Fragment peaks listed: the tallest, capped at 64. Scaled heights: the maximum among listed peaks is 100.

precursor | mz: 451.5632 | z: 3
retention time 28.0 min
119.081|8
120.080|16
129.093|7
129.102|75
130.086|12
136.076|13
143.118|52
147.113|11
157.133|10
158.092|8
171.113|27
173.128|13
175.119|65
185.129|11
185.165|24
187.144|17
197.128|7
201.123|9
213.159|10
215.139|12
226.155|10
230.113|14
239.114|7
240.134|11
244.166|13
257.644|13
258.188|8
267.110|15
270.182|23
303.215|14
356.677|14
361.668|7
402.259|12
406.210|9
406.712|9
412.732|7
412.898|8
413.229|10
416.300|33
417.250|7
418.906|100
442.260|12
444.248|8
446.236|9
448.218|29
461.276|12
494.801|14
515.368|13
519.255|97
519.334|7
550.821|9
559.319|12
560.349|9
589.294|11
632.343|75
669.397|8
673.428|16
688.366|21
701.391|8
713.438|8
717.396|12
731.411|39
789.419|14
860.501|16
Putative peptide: HEKFS(ph)EVLKR (99%)
Mods: phosphorylation on S5; Molecular formula: C57H94N17O19P; Explained intensity: 29%; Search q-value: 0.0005; Protein: Creatine kinase B-type (Ckb, Q04447)
Marked peaks:
119.081|8 unassigned
120.080|16 imm. F
129.093|7 unassigned
129.102|75 unassigned
130.086|12 unassigned
136.076|13 unassigned
143.118|52 unassigned
147.113|11 unassigned
157.133|10 unassigned
158.092|8 y1-NH3+
171.113|27 unassigned
173.128|13 unassigned
175.119|65 y1+
185.129|11 unassigned
185.165|24 unassigned
187.144|17 unassigned
197.128|7 unassigned
201.123|9 unassigned
213.159|10 unassigned
215.139|12 unassigned
226.155|10 unassigned
230.113|14 unassigned
239.114|7 a2+
240.134|11 unassigned
244.166|13 unassigned
257.644|13 unassigned
258.188|8 y4++
267.110|15 b2+
270.182|23 unassigned
303.215|14 y2+
356.677|14 unassigned
361.668|7 unassigned
402.259|12 unassigned
406.210|9 y6++
406.712|9 y6++ isotope
412.732|7 unassigned
412.898|8 unassigned
413.229|10 unassigned
416.300|33 y3+
417.250|7 unassigned
418.906|100 precursor-H3PO4+++
442.260|12 unassigned
444.248|8 unassigned
446.236|9 unassigned
448.218|29 unassigned
461.276|12 unassigned
494.801|14 y8-H3PO4++
515.368|13 y4+
519.255|97 unassigned
519.334|7 unassigned
550.821|9 unassigned
559.319|12 y9-H3PO4++
560.349|9 unassigned
589.294|11 unassigned
632.343|75 unassigned
669.397|8 unassigned
673.428|16 unassigned
688.366|21 unassigned
701.391|8 unassigned
713.438|8 y6-H3PO4+
717.396|12 unassigned
731.411|39 unassigned
789.419|14 unassigned
860.501|16 y7-H3PO4+

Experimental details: Sample: Mus musculus. The sample: strain: C57; material: sensorimotor cortex homogenate; treatment: monomeric alpha-synuclein (control); time: 3 months post-injection; extract: phosphopeptide enrichment (PolyMAC). Cleavage enzyme: trypsin. Note that the data were acquired on Orbitrap Fusion Lumos with HCD fragmentation.